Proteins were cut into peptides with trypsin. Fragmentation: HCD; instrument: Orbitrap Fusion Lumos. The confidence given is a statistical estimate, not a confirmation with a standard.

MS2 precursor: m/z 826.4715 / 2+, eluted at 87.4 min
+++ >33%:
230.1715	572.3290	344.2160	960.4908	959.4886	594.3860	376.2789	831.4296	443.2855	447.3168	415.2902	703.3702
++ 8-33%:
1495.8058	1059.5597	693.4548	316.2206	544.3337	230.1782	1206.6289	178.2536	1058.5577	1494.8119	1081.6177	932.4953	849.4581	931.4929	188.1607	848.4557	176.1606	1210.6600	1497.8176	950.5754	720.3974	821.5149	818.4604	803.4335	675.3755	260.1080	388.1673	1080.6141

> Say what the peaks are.
y1 at 376.2789 | y2 at 447.3168 | y3 at 594.3860 | y4 at 693.4548 | y5 at 821.5149 | y7 at 1080.6141 | b1 at 344.2160 | b2 at 443.2855 | b3 at 572.3290 | b4 at 703.3702 | b5 at 831.4296 | b6 at 959.4886 | b7 at 1058.5577 | a1 at 316.2206 | a2 at 415.2902 | a3 at 544.3337 | a4 at 675.3755 | a5 at 803.4335 | a6 at 931.4929 | internal MQ at 260.1080 | internal MQQ at 388.1673 | cleaved tag at 230.1715 | a6 M+1 at 932.4953 | b6 M+1 at 960.4908

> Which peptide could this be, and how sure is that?
[TMT6plex]-NVEMQQVFAK[TMT6plex]
P(correct): 99%